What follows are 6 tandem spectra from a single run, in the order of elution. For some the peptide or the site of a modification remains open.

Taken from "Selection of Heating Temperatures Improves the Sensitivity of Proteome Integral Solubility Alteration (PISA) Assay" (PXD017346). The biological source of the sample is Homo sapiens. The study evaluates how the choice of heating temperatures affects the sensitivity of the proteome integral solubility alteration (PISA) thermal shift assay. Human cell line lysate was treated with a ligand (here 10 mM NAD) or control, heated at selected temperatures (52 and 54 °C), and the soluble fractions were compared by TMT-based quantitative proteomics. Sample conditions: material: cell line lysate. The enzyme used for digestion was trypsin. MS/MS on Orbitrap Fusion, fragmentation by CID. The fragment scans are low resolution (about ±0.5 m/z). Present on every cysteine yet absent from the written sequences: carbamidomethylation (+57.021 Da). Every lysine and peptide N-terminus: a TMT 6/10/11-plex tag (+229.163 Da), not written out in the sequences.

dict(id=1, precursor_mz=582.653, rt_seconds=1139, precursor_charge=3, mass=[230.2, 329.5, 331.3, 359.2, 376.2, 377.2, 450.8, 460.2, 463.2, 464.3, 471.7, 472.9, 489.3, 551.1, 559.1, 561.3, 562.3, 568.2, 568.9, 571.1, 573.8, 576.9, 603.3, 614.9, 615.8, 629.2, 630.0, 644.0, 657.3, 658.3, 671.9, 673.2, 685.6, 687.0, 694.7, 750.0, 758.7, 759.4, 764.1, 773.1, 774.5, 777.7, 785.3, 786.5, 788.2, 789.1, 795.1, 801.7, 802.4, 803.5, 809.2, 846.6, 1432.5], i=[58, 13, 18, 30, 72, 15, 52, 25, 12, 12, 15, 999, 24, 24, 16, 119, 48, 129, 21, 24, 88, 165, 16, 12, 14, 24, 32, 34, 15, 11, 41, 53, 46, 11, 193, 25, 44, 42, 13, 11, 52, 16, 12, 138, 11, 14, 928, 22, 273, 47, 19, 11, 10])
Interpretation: no peptide assigned
Measured neutral mass: 1744.937 Da

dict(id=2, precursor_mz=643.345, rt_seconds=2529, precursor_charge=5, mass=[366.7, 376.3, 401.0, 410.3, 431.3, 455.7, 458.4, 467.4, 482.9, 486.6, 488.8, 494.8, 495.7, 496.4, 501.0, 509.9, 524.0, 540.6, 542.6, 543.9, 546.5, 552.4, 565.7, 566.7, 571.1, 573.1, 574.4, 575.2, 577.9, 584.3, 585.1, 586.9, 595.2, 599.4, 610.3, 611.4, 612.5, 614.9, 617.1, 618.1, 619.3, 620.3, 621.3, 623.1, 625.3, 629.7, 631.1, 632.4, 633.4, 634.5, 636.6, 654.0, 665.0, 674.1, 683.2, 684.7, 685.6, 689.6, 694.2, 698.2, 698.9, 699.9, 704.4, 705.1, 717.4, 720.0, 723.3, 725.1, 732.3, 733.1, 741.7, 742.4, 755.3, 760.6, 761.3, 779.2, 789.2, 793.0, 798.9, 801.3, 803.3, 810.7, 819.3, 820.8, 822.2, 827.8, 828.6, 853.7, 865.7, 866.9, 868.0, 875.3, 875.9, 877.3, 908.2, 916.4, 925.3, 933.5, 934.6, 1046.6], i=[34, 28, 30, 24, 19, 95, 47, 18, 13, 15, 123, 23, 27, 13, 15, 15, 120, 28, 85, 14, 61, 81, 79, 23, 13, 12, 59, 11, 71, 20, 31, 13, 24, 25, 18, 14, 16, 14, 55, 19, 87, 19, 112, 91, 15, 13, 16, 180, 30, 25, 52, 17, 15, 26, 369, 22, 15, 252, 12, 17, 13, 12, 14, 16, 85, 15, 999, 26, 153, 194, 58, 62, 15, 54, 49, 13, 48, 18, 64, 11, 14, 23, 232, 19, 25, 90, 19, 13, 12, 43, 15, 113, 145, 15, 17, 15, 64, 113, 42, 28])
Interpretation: not identified
Measured neutral mass: 3211.689 Da

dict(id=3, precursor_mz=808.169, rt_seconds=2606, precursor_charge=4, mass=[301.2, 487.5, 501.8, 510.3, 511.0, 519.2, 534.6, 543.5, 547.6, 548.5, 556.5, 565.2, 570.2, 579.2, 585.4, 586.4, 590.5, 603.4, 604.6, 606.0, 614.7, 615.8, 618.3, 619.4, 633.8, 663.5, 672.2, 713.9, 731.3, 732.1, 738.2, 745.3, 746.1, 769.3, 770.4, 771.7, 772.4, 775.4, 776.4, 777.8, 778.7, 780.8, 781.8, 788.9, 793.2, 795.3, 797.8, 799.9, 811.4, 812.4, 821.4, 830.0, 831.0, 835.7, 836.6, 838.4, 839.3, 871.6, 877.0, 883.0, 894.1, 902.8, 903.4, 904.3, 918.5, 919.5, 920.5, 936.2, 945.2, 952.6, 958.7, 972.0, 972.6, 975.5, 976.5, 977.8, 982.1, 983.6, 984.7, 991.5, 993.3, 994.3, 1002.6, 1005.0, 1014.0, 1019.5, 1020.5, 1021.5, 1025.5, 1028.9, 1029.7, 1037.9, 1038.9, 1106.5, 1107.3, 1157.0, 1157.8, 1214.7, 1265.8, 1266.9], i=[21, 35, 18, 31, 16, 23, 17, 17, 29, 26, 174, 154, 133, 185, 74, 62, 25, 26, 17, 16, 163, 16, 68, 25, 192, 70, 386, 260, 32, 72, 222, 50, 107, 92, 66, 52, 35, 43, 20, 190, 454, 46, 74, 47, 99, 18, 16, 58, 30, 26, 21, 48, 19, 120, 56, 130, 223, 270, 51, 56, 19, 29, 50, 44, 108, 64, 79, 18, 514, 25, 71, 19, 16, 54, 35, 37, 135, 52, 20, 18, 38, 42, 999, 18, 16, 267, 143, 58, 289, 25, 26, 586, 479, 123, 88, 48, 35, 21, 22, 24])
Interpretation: AW[Dioxidation]VWNTHADFADECPKPELLAIR (50%); AWVW[Dioxidation]NTHADFADECPKPELLAIR (35%)
The site of the modification is ambiguous.
Measured neutral mass: 3228.647 Da
Assigned peaks for the first candidate: 301.2 -> b1; 579.2 -> b7++; 585.4 -> y5; 614.7 -> b8++; 618.3 -> b3; 619.4 -> b3 M+1; 672.2 -> b9++; 738.2 -> y17+++; 777.8 -> y11++; 780.8 -> b11++; 811.4 -> y7; 835.7 -> y12++; 838.4 -> b12++; 918.5 -> b5; 919.5 -> b5 M+1; 1019.5 -> b6; 1020.5 -> b6 M+1; 1037.9 -> y16++; 1106.5 -> y17++; 1265.8 -> y9

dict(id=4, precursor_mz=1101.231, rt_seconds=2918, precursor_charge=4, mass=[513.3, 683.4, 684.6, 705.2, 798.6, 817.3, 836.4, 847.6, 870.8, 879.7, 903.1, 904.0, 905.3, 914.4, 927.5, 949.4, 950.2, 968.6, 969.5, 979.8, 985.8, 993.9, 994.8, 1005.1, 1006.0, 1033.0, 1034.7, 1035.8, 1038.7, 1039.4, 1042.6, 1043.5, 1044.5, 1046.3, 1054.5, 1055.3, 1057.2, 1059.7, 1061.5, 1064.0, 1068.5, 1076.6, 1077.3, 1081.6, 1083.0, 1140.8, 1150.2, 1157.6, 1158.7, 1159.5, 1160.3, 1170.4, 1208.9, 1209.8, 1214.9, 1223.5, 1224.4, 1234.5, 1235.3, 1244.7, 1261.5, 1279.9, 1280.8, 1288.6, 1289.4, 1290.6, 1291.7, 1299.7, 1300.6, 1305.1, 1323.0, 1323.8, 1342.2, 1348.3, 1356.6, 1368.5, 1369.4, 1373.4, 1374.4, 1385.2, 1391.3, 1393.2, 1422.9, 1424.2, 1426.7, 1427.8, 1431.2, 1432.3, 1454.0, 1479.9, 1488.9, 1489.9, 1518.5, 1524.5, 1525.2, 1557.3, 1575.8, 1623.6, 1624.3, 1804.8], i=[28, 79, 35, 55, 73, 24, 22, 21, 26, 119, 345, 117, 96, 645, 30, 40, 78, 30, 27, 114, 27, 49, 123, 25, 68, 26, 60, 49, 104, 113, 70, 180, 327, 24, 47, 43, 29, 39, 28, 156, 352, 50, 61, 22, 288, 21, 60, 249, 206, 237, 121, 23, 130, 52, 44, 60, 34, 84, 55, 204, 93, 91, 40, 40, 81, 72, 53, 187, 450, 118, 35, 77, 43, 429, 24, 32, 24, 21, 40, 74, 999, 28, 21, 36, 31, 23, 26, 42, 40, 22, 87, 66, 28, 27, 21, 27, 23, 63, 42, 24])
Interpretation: LGLGIDEDDPTADDTSAAVTEEMPPLEGDDDTSRMEEVD with a sodium ion in place of a proton (+21.982 Da) (unlocalised) (90%)
Measured neutral mass: 4400.895 Da
Assigned peaks: 513.3 -> b3; 683.4 -> b5; 684.6 -> b5 M+1; 798.6 -> b6; 879.7 -> b15++; 903.1 -> y16++; 927.5 -> b7; 1042.6 -> b8; 1043.5 -> b19++; 1081.6 -> y9; 1157.6 -> b9; 1208.9 -> y21++; 1234.5 -> b22++; 1279.9 -> y23++; 1299.7 -> b23++; 1323.0 -> y24++; 1348.3 -> b24++; 1368.5 -> y12; 1369.4 -> y12 M+1; 1426.7 -> b12; 1427.8 -> b12 M+1; 1431.2 -> y26++; 1488.9 -> y27++; 1804.8 -> y16

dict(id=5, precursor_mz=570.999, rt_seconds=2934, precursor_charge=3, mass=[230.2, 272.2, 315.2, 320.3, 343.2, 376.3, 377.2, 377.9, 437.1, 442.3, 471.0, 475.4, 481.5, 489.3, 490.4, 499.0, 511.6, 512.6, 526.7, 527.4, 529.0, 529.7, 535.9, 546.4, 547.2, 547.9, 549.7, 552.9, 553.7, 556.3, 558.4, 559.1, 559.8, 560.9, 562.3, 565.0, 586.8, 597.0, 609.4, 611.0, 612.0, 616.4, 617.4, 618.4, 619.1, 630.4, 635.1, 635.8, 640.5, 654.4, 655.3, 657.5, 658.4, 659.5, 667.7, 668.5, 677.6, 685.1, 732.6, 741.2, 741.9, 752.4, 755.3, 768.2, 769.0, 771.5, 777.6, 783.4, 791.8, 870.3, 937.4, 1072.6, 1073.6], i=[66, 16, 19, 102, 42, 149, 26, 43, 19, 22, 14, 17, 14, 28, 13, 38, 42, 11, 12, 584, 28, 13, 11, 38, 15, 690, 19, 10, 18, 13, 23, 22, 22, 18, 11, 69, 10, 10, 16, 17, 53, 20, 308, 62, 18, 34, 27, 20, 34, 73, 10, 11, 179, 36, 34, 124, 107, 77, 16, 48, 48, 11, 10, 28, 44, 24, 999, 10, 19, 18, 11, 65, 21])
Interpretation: LVSELWDAGIK with a sodium ion in place of a proton (+21.982 Da); the site is not settled (90%)
Measured neutral mass: 1709.975 Da
Assigned peaks: 343.2 -> b1; 376.3 -> y1; 377.2 -> y1 M+1; 442.3 -> b2; 489.3 -> y2; 527.4 -> y7++; 546.4 -> y3; 547.9 -> b7++; 612.0 -> b9++; 617.4 -> y4; 618.4 -> y4 M+1; 630.4 -> a4; 658.4 -> b4; 668.5 -> b10++; 685.1 -> y10++; 771.5 -> b5

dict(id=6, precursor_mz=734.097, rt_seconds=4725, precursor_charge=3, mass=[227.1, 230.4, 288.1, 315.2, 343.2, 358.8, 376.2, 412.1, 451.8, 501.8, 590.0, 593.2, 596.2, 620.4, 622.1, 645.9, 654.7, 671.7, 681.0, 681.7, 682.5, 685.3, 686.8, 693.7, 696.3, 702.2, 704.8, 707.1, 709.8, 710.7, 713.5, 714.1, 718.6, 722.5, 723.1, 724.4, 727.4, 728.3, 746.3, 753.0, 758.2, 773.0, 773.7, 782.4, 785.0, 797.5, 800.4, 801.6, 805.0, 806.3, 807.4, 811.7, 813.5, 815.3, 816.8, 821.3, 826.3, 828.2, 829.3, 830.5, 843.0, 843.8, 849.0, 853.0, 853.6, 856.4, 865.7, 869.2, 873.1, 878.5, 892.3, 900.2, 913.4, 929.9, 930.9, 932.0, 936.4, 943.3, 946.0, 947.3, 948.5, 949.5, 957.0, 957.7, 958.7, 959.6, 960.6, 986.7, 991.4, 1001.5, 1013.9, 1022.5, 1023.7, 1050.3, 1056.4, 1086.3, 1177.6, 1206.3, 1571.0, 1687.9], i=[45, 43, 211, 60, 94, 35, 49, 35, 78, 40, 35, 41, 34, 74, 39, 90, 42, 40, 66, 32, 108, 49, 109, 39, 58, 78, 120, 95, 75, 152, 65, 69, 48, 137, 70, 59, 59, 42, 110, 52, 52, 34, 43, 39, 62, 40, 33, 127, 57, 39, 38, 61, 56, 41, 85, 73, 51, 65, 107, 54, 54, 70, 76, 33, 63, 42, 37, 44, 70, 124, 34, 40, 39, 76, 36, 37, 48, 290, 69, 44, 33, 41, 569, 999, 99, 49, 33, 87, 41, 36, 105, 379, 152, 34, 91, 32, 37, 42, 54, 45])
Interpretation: unidentified
Measured neutral mass: 2199.269 Da